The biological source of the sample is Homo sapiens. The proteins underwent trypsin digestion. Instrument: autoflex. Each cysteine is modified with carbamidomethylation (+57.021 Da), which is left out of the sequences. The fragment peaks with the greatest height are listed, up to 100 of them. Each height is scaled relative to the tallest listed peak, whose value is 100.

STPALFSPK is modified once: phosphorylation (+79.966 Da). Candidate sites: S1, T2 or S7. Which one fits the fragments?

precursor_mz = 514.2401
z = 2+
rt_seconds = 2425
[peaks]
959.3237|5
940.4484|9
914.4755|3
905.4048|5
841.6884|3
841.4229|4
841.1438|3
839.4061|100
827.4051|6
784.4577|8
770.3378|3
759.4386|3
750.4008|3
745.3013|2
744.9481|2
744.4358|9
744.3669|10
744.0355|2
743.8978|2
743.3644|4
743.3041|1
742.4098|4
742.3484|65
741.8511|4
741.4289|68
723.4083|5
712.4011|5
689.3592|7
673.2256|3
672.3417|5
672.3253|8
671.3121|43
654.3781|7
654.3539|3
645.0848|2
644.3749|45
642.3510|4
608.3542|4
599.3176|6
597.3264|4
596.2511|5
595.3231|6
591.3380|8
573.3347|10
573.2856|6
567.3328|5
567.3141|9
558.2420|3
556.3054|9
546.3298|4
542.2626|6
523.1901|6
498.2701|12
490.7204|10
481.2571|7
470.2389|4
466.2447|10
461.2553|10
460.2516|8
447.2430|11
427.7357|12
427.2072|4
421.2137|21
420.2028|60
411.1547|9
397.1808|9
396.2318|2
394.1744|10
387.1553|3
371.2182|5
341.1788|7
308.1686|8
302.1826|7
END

Localized to S7: STPALFS[Phospho]PK. S7 accounts for y7++ at 420.2028, y6 at 742.3484 and y7 at 839.4061, which T2 cannot do. The site that agrees with y7++ at 420.2028, y6 at 742.3484 and y7 at 839.4061 is S7 and not S1.

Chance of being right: 0.98
Explained peaks: [(371.2182, "y7-H3PO4++"), (420.2028, "y7++"), (460.2516, "y4-H3PO4"), (573.3347, "y5-H3PO4"), (599.3176, "b6-H2O"), (644.3749, "y6-H3PO4"), (671.3121, "y5"), (741.4289, "y7-H3PO4"), (742.3484, "y6"), (839.4061, "y7"), (940.4484, "y8")]